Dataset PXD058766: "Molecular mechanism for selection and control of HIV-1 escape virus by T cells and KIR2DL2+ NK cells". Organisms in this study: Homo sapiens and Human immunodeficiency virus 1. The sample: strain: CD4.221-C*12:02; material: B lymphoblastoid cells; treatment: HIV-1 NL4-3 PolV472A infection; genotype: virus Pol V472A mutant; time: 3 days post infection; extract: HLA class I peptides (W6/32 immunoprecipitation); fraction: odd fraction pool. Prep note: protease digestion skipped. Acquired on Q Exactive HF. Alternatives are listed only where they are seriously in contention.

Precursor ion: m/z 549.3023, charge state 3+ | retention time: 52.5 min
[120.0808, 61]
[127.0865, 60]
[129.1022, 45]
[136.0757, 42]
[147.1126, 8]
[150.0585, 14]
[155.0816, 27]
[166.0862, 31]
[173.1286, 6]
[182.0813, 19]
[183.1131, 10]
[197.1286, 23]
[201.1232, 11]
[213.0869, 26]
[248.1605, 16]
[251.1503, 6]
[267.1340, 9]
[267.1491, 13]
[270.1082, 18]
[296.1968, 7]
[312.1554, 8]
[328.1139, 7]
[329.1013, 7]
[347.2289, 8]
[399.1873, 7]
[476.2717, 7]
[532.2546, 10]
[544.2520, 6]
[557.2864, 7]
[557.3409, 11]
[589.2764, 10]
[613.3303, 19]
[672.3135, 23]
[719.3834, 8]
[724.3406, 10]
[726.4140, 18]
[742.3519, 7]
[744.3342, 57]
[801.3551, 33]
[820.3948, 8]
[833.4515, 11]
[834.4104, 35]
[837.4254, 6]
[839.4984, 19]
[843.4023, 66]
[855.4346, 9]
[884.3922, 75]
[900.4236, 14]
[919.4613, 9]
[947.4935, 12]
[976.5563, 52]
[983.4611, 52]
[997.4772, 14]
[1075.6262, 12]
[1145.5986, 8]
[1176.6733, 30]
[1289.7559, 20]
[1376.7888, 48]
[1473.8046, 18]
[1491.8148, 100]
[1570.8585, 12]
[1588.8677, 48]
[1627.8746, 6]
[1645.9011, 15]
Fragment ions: 147.1126 -> y1 +K, 248.1605 -> y2 +T, 347.2289 -> y3 +V, 476.2717 -> y4 +E, 613.3303 -> y5 +H, 726.4140 -> y6 +I, 839.4984 -> y7 +L, 976.5563 -> y8 +H, 1075.6262 -> y9 +V, 1176.6733 -> y10 +T, 1289.7559 -> y11 +L, 1376.7888 -> y12 +S, 1491.8148 -> y13 +D, 1588.8677 -> y14 +P, 155.0816 -> b2 +GP, 270.1082 -> b3 +D, 129.1022 -> y1-H2O, 1473.8046 -> y13-H2O, 1570.8585 -> y14-H2O, 127.0865 -> a2
Leading candidate: GPDSLTVHLIHEVTK
Posterior probability: 99%
Molecular formula: C73H120N20O23
Mass error: +0.9 ppm
Backbone bonds with an ion: 14 of 14
Protein match: Neutral alpha-glucosidase AB (GANAB, Q14697)
Stretches of unproven order: none